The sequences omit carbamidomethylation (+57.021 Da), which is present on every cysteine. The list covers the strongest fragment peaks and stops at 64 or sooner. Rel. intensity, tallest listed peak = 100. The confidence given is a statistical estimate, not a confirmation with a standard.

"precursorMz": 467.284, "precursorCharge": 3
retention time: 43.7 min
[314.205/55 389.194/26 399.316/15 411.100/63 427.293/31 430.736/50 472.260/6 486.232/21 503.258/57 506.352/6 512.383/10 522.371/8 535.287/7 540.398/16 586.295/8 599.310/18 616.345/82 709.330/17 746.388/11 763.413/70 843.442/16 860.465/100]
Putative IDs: {"ILSLLPFLNNQK": 0.99}
Cleavages seen: 6 of 11; Organism: Arabidopsis thaliana; Order taken from the database: I1-S3, N9-K12
What each peak is: 314.21 = b3, 427.29 = b4, 430.74 = y7++, 472.26 = int(PFLN), 486.23 = y4-NH3, 503.26 = y4, 522.37 = b5-H2O, 616.35 = y5, 746.39 = y6-NH3, 763.41 = y6, 843.44 = y7-NH3, 860.47 = y7

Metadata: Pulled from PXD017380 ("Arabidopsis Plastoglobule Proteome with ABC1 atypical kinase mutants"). The biological material was derived from Arabidopsis thaliana. Sample conditions: strain: Col-0; time: 2.5 weeks growth; medium: soil, 16 hour photoperiod. For digestion, trypsin was used. Data acquired on Q Exactive.